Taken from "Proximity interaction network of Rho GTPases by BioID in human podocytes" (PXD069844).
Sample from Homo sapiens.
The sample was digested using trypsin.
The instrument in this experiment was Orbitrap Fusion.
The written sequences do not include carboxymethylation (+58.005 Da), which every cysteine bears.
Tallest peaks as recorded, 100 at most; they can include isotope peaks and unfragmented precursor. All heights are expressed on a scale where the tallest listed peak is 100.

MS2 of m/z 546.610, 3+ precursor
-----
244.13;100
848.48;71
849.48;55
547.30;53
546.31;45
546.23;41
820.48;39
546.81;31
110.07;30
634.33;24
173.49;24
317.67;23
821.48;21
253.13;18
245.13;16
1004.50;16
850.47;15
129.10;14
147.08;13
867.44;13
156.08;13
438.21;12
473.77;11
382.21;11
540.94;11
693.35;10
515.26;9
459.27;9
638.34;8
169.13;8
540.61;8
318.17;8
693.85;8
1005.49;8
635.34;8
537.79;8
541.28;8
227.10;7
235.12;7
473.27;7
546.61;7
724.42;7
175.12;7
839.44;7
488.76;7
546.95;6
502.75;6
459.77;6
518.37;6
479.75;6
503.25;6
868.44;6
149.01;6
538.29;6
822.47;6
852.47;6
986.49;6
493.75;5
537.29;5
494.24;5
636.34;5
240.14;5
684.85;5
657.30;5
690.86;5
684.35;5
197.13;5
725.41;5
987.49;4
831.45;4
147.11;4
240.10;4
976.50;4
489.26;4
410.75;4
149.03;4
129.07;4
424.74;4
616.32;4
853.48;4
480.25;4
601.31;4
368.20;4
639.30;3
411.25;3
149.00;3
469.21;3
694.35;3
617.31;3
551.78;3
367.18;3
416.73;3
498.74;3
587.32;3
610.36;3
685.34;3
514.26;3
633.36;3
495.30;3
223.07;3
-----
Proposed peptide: EQDQRPLHPVANPH
Probability correct: 99%
Monoisotopic mass: 1636.8070 Da | Share of listed intensity explained: 31% | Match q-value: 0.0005 | Protein match: Cell growth-regulating nucleolar protein (LYAR, Q9NX58) | Protein's organism: Homo sapiens | Termini: one end was not made by the enzyme
Fragment matches:
  110.07 immonium H
  156.08 y1
  235.12 y2-H2O
  240.10 b2-H2O
  253.13 y2
  317.67 y6^2
  318.17 y6^2 iso1
  367.18 y3
  382.21 internal PVAN
  438.21 y4
  493.75 b8-H2O^2
  494.24 b8-NH3^2
  495.30 internal QRPL
  502.75 b8^2
  503.25 b8^2 iso1
  537.29 y5
  540.61 precursor-H2O^3
  540.94 precursor-H2O^3 iso1
  541.28 precursor-H2O^3 iso2
  546.61 precursor^3
  546.95 precursor^3 iso1
  617.31 y6-NH3
  633.36 y11^2
  634.33 y6
  635.34 y6 iso1
  636.34 y6 iso2
  657.30 b5
  684.35 b12-H2O^2
  684.85 b12-NH3^2
  685.34 b12-NH3^2 iso1
  690.86 y12^2
  693.35 b12^2
  693.85 b12^2 iso1
  694.35 b12^2 iso2
  839.44 a7
  867.44 b7
  868.44 b7 iso1
  976.50 a8
  986.49 b8-H2O
  987.49 b8-H2O iso1
  1004.50 b8
  1005.49 b8 iso1